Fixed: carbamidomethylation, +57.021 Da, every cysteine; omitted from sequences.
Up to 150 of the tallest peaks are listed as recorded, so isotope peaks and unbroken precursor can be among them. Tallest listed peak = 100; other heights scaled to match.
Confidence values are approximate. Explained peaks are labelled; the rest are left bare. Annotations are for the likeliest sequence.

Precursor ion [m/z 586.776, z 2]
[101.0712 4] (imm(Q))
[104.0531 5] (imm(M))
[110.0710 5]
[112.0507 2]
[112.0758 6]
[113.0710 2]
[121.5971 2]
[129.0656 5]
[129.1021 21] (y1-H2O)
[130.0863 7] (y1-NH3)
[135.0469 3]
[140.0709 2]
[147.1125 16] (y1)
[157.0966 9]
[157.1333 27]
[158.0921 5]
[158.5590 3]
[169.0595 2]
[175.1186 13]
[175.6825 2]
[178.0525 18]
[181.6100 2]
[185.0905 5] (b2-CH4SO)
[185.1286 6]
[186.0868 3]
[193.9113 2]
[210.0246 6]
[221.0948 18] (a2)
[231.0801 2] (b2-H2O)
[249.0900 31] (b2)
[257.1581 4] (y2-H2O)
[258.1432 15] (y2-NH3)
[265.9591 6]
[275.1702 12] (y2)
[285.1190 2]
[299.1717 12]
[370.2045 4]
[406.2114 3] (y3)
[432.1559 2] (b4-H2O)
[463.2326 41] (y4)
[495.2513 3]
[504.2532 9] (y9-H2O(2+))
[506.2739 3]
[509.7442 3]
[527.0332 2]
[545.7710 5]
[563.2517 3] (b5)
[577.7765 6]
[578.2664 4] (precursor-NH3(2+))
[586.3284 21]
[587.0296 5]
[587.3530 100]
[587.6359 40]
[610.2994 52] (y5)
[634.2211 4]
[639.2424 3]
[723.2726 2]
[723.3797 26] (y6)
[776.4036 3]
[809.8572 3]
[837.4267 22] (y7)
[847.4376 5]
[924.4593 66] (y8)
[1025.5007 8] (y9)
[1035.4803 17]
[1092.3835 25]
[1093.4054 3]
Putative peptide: M[Oxidation]TSNLFGMQK
Estimated probability: 99%
Mods: oxidation on M1
Molecular formula: C49H81N13O16S2
Intensity explained: 48%
Bonds covered: 9 of 9
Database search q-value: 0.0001
Protein match: Uncharacterized protein YibQ (yibQ, P37691)
Residues the ladder does not order: none

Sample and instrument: The biological material was derived from Escherichia coli. Proteolysis was carried out with trypsin. Instrument = Q Exactive Plus. The software merged each recognised isotope cluster into one peak at charge 1.